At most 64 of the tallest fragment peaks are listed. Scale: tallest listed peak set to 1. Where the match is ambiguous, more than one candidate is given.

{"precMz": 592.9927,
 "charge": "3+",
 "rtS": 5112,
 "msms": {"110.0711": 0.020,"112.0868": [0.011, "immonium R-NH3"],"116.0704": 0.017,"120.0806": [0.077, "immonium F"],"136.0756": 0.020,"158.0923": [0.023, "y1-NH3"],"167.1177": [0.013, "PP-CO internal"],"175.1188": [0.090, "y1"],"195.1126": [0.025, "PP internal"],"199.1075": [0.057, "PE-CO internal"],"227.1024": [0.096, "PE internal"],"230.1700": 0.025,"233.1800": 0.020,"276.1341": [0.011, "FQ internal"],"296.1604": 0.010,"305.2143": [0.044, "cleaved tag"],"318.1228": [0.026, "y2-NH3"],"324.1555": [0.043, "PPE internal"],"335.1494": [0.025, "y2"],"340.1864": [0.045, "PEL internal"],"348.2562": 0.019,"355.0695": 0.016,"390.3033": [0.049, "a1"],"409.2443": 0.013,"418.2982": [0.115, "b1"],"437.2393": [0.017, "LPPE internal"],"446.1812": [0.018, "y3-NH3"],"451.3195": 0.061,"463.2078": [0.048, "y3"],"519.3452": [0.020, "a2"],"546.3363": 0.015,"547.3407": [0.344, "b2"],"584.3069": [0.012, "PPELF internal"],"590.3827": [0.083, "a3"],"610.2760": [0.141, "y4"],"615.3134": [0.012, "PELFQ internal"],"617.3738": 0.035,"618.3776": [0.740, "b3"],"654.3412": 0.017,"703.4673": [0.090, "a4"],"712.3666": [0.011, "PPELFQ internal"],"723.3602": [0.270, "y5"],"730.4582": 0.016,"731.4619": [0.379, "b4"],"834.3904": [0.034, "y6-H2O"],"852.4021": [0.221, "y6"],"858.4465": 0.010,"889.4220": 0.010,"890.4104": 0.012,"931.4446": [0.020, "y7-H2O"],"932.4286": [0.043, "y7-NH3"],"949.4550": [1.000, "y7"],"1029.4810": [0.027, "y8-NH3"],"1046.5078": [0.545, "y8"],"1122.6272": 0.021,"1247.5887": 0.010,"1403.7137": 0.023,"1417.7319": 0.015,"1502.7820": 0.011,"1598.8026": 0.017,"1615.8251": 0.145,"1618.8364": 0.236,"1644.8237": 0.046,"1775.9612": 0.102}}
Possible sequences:
1. [TMTpro]-IEALPPELFQC[Carbamidomethyl]R: 99%
Modifications: a TMTpro tag on the N-terminus and carbamidomethylation on C11 | Molecular formula: C74[13C]7H130N18[15N]2O22S | Precursor mass error: -0.1 ppm | Explained intensity: 83% | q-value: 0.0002 | Source protein: Volume-regulated anion channel subunit LRRC8A (Lrrc8a, Q4V8I7) | Protein positions: 720-731 | Precursor neutral mass: 1775.956 Da | Residues whose order the peaks leave open: none

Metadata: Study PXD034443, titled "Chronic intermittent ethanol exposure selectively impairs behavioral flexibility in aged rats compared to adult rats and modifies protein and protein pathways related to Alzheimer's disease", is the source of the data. Source organism: Rattus norvegicus. Proteins were cut into peptides with trypsin. MS instrument: Q Exactive HF.